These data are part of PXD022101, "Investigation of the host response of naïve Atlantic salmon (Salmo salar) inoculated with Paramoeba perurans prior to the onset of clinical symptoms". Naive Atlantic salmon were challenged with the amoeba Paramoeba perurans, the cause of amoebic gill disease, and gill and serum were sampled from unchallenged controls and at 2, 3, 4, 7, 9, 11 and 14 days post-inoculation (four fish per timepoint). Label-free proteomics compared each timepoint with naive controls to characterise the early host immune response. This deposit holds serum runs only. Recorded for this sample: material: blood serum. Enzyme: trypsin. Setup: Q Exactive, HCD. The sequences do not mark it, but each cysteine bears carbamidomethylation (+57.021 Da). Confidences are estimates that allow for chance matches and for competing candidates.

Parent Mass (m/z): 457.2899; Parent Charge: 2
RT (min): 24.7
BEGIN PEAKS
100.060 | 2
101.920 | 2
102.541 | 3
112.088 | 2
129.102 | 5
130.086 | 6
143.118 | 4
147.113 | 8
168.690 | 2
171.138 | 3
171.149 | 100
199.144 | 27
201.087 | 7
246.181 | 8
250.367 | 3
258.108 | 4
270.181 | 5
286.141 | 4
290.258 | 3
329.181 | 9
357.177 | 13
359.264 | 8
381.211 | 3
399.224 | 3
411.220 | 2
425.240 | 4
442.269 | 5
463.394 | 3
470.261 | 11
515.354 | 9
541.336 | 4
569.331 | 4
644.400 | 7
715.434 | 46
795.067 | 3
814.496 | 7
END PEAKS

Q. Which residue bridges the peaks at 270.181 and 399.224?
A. A gap of 129.043 fits glutamate (E), residue mass 129.043.

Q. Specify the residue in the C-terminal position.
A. The residue is lysine (K).

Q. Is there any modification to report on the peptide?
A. No, none to report.

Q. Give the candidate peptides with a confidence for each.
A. VVAEGVLVK (prob. 0.99)

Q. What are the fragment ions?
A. y1 147.11 | y2 246.18 | y3 359.26 | y5 515.35 | y6 644.40 | y7 715.43 | y8 814.50 | b2 199.14 | b3 270.18 | b4 399.22 | y1-H2O 129.10 | y1-NH3 130.09 | b4-H2O 381.21 | a2 171.15 | int AE 201.09 | int AEG 258.11 | int EGV 286.14 | int VAEG 357.18

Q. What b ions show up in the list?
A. b2, b3 and b4.

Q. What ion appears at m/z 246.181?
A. The peak at m/z 246.181 is y2: the last 2 residues (VK), charge 1+.